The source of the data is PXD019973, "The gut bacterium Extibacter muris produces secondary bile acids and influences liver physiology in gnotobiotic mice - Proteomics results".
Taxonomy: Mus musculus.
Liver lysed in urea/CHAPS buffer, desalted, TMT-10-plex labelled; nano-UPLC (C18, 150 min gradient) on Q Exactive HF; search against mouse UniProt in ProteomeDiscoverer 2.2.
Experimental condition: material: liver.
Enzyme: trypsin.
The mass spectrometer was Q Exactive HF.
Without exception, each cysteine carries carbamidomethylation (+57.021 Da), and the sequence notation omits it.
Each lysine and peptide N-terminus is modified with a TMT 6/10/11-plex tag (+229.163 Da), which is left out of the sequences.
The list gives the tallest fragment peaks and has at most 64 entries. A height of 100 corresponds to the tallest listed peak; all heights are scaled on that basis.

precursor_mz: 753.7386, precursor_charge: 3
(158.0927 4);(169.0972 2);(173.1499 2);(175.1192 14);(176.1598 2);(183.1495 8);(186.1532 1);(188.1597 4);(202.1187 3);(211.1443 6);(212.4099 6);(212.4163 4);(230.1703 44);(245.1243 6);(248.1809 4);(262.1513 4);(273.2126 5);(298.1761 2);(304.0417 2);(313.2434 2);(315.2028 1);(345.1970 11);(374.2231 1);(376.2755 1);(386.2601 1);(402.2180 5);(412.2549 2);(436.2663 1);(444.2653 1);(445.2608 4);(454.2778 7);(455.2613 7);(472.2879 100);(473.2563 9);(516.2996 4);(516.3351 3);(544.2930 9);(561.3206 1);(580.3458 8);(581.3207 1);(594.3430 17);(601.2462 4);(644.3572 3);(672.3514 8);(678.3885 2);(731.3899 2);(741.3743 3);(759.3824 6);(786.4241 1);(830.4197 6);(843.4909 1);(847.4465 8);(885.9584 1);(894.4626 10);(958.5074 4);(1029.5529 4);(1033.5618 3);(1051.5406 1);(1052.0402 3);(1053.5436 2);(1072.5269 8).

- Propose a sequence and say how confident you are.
  DGAAQSAKPASETDPLSR
Certainty: 99%

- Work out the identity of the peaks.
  [(472.2879, "y4"), (230.1703, "tag ion"), (594.3430, "b8(2+)"), (175.1192, "y1"), (345.1970, "b1"), (894.4626, "b14(2+)"), (544.2930, "b4"), (473.2563, "b3"), (672.3514, "b5"), (183.1495, "internal PL-CO"), (1072.5269, "y10"), (454.2778, "y4-H2O"), (455.2613, "y4-NH3"), (245.1243, "y2-NH3"), (830.4197, "b7"), (759.3824, "b6"), (211.1443, "internal PL"), (402.2180, "b2"), (601.2462, "internal PASETD"), (445.2608, "a3"), (262.1513, "y2"), (158.0927, "y1-NH3"), (516.2996, "a4"), (516.3351, "internal SAK"), (644.3572, "a5"), (741.3743, "b6-H2O"), (298.1761, "internal PLS"), (169.0972, "internal PA"), (731.3899, "a6"), (678.3885, "b10(2+)"), (374.2231, "a2"), (786.4241, "b12(2+)")]

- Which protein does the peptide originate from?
  E3 ubiquitin-protein ligase RNF114 (Rnf114, Q9ET26), residues 10 to 27.